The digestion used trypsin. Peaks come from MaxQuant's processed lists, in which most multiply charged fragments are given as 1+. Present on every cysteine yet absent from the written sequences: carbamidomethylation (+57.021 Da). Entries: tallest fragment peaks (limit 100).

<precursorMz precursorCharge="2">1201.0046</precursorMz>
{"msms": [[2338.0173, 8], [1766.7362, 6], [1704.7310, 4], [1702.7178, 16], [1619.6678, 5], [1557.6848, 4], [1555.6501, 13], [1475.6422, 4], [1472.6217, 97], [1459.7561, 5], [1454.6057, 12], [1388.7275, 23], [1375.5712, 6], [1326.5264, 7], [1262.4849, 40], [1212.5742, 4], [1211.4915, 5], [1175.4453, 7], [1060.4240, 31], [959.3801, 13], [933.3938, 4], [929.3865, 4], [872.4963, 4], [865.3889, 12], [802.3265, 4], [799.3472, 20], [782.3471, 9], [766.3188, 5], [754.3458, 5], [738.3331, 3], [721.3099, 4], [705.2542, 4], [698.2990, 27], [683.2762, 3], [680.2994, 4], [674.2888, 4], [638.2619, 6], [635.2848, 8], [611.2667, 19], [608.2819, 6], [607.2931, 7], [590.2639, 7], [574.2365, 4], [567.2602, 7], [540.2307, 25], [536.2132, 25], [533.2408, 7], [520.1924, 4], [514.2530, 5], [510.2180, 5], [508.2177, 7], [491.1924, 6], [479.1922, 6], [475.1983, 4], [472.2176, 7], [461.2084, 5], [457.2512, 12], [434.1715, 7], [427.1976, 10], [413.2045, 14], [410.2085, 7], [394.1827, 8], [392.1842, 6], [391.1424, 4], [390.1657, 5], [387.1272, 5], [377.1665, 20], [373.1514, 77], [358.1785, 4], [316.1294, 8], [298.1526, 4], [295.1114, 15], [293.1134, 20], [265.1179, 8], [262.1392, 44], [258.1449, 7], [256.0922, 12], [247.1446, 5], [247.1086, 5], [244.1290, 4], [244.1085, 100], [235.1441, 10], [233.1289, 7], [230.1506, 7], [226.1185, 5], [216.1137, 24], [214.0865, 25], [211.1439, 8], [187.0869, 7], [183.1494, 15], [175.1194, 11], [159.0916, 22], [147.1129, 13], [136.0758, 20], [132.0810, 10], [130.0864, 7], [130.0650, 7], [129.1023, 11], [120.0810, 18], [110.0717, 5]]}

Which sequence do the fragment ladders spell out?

For the precursor at m/z 1201.0046 in charge state 2+, the neutral mass is 2399.995 Da.

y-ion series, C-terminus onward, starting at 19.018 (water plus a proton):
y1 147.1129: +128.0951 = K
y2 262.1392: +115.0263 = D
y3 377.1665: +115.0273 = D
y4 540.2307: +163.0642 = Y
y5 611.2667: +71.0360 = A
y6 698.2990: +87.0323 = S
y7 799.3472: +101.0482 = T
y8 959.3801: +160.0329 = C(+57.02)
y9 1060.4240: +101.0439 = T
y10 1175.4453: +115.0213 = D
y11 1262.4849: +87.0396 = S
y12 1375.5712: +113.0863 = L/I
y13 1472.6217: +97.0505 = P
y14 1619.6678: +147.0461 = M(+15.99)
y15 1766.7362: +147.0684 = F
MH+ minus the last y ion: 634.27 = unidentified residues

Series: b; read from: N-terminus; start: a proton (1.007):
b2 244.1085: +243.1012 = perhaps D + Q, or E + N, or G + W (order unknown)
b3 373.1514: +129.0429 = E
b4 536.2132: +163.0618 = Y
b5 635.2848: +99.0716 = V
b6 782.3471: +147.0623 = F
b7 929.3865: +147.0394 = M(+15.99)

The steps fix <gap 243.1012>EYVFM[+15.9949]PLSDTCTSAYDDK, where a mass stands for residues that they leave open. Leu and Ile weigh the same, so both are written L.

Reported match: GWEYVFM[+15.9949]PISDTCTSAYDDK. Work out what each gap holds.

The gap of 243.1012 is GW, calculated 243.101.
Total: 2399.993 Da calculated, 2399.995 Da from the precursor.

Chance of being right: 99%
Peaks accounted for: 120.08 (F immonium), 129.10 (y(1)-H2O+), 130.09 (y(1)-NH3+), 136.08 (Y immonium), 147.11 (y(1)+), 159.09 (W immonium), 183.15 (int. PI-CO), 211.14 (int. PI), 216.11 (a(2)+), 244.11 (b(2)+), 244.13 (y(2)-H2O+), 247.14 (int. VF), 262.14 (y(2)+), 265.12 (int. EY-CO), 293.11 (int. EY), 295.11 (int. FM[+15.9949]), 316.13 (int. WE), 358.18 (int. M[+15.9949]PI), 373.15 (b(3)+), 377.17 (y(3)+), 392.18 (int. EYV), 394.18 (int. VFM[+15.9949]), 410.21 (int. YVF), 413.20 (int. PISD), 479.19 (int. WEY), 508.22 (a(4)+), 514.25 (int. PISDT), 536.21 (b(4)+), 540.23 (y(4)+), 611.27 (y(5)+), 635.28 (b(5)+), 698.30 (y(6)+), 782.35 (b(6)+), 799.35 (y(7)+), 865.39 (b(7)-CH4SO+), 929.39 (b(7)+), 933.39 (y(16)++), 959.38 (y(8)+), 1060.42 (y(9)+), 1175.45 (y(10)+), 1262.48 (y(11)+), 1375.57 (y(12)+), 1454.61 (y(13)-H2O+), 1472.62 (y(13)+), 1555.65 (y(14)-CH4SO+), 1619.67 (y(14)+), 1702.72 (y(15)-CH4SO+), 1766.74 (y(15)+)